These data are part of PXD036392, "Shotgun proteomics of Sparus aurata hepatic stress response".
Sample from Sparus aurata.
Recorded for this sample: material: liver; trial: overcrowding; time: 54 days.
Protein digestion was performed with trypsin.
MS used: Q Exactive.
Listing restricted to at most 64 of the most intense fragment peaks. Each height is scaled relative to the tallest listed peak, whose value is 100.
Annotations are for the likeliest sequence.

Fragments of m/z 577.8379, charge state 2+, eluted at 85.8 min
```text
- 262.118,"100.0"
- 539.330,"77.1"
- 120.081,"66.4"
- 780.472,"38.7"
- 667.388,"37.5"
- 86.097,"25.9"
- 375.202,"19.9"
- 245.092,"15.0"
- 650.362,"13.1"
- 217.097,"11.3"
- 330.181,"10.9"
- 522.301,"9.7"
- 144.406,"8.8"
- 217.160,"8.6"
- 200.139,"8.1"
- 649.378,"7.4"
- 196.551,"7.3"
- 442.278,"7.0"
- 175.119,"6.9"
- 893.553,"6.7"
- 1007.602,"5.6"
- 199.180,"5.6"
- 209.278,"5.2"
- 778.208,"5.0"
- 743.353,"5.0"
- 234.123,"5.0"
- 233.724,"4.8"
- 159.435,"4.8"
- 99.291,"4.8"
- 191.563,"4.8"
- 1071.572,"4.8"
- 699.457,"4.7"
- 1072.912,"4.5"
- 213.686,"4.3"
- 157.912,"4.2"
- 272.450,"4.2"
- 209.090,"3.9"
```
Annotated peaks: imm L/I = 86.097, imm F = 120.081, y1 = 175.119, a2 = 234.123, b2-NH3 = 245.092, b2 = 262.118, b3 = 375.202, y4 = 442.278, y5-NH3 = 522.301, y5 = 539.330, y6-NH3 = 650.362, y6 = 667.388, y7 = 780.472, y8 = 893.553, y9 = 1007.602
Proposed sequence: FNIIQPGPIR, probability 99%
Modified residues: none; Molecular formula: C54H87N15O13; Monoisotopic mass: 1153.6608 Da; Mass error: +0.4 ppm; Cleavages seen: 7 of 9; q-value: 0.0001; Protein: 2,4-dienoyl-CoA reductase [(3E)-enoyl-CoA-producing], mitochondrial (DECR1, A0A671UXB6); Taxon: Sparus aurata; Precursor neutral mass: 1153.661 Da; Residues the ladder does not order: G7-I9